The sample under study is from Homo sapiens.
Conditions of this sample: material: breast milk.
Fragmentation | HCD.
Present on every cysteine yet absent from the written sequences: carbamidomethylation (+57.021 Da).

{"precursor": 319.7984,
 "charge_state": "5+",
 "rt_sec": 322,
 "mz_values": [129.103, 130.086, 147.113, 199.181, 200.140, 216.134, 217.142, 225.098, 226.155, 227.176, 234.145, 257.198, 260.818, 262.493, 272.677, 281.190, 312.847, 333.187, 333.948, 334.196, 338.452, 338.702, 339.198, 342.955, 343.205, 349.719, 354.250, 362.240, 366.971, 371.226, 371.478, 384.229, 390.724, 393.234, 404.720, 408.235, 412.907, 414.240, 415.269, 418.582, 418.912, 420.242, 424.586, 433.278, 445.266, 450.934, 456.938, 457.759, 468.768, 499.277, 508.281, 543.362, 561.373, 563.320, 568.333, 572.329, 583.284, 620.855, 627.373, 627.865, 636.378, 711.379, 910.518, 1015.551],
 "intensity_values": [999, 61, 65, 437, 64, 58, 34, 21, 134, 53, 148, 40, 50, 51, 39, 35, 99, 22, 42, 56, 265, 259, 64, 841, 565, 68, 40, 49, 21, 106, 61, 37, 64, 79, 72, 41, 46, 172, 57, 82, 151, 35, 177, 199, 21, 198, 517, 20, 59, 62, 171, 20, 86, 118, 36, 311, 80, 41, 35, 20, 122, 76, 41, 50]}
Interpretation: LLPKKTESHKAKSK
ID confidence: 99%
Could also be: -
Error: -0.6 ppm; Share of listed intensity explained: 52%; From protein: Histone H2A type 2-C (H2AC20, Q16777); Position in protein: 116-129; Protein's organism: Homo sapiens
Fragment ions: 147.113 y1, 234.145 y2, 362.240 y3, 433.278 y4, 217.142 y4++, 561.373 y5, 281.190 y5++, 349.719 y6++, 393.234 y7++, 262.493 y7+++, 457.759 y8++, 1015.551 y9, 508.281 y9++, 572.329 y10++, 636.378 y11++, 424.586 y11+++, 456.938 y12+++, 227.176 b2, 129.103 y1-H2O, 130.086 y1-NH3, 216.134 y2-H2O, 415.269 y4-H2O, 543.362 y5-H2O, 272.677 y5-NH3++, 384.229 y7-H2O++, 499.277 y9-H2O++, 563.320 y10-H2O++, 627.373 y11-H2O++, 627.865 y11-NH3++, 199.181 a2, 354.250 int PKK